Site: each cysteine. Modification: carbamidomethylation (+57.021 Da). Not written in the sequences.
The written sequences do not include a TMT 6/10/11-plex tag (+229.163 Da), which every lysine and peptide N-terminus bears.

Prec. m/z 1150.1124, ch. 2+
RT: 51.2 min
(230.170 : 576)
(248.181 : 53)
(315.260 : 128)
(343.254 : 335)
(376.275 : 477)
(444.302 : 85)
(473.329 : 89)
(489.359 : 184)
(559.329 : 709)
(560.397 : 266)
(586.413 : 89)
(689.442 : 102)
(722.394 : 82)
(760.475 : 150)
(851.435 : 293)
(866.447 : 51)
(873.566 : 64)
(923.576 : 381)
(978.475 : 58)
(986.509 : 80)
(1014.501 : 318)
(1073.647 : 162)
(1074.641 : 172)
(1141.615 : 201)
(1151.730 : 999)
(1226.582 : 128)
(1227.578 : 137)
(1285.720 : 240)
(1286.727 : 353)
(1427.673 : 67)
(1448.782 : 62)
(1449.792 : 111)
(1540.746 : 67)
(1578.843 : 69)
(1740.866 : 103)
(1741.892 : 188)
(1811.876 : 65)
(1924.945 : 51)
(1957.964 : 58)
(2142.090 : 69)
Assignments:
y1+ +K	376.275
y2+ +L	489.359
y3+ +A	560.397
y4+ +E	689.442
y5+ +A	760.475
y6+ +I	873.566
y8+ +AE	1073.647
y10+ +PD	1285.720
y11+ +Y	1448.782
b1+ +L	343.254
b2+ +T	444.302
b3+ +D	559.329
b4+ +Y	722.394
b5+ +E	851.435
b6+ +Y	1014.501
b8+ +PD	1226.582
a1+	315.260
a6+	986.509
intact tag	230.170
y8+ iso1	1074.641
b8+ iso1	1227.578
y10+ iso1	1286.727
Ranked matches: {"LTDYEYPDAEIAEALK": "99%"}
Modified residues: only the fixed ones
Chemical formula: C99[13C]8H165N19[15N]2O34
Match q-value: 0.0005
Protein match: Tryptophan synthase beta chain (trpB, A0ABX6NIE9)
Residues: 426-441
Organism: Oceanidesulfovibrio marinus

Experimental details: Sampled organism(s): Oceanidesulfovibrio marinus. Conditions of this sample: run type: fraction series; strain: CS1; material: cells. Protein digestion was performed with trypsin. Instrument: Q Exactive Plus (fragmentation by HCD).